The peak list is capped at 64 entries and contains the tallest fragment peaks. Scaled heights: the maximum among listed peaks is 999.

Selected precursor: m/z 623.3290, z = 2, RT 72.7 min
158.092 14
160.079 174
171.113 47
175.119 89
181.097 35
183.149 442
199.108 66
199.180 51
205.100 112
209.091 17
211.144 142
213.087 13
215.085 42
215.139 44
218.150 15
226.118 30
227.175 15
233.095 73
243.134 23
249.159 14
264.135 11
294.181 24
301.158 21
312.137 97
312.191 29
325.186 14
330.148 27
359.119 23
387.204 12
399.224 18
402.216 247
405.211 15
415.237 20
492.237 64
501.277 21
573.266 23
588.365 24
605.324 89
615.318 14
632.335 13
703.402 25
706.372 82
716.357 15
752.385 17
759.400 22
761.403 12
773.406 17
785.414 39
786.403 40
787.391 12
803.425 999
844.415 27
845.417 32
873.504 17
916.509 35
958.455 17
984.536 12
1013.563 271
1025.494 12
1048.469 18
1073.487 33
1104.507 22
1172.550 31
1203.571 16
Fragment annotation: 175.119 y1 | 405.211 y3 | 492.237 y4 | 605.324 y5 | 706.372 y6 | 803.425 y7 | 402.216 y7++ | 916.509 y8 | 1013.563 y9 | 233.095 b2 | 330.148 b3 | 158.092 y1-NH3 | 785.414 y7-H2O | 786.403 y7-NH3 | 215.085 b2-H2O | 312.137 b3-H2O | 205.100 a2 | 171.113 int. TP-CO | 181.097 int. TP-H2O | 183.149 int. PI-CO | 199.108 int. TP | 211.144 int. PI | 215.139 int. TI | 294.181 int. TPI-H2O | 312.191 int. TPI | 399.224 int. PTIS
Matches:
#1 MTPIPTISTER | near certain
Theoretical neutral mass: 1244.6435 Da | Precursor error: -0.0 ppm | Neutral mass: 1244.643 Da | Order not shown by the fragments: M1-T2, T9-E10

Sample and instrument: Organisms in this study: Alteromonas macleodii and Ruegeria pomeroyi DSS-3. The sample: strain: DSS-3; material: cells; medium: glucose + acetate. Digestion enzyme: trypsin. Source instrument: Orbitrap Fusion.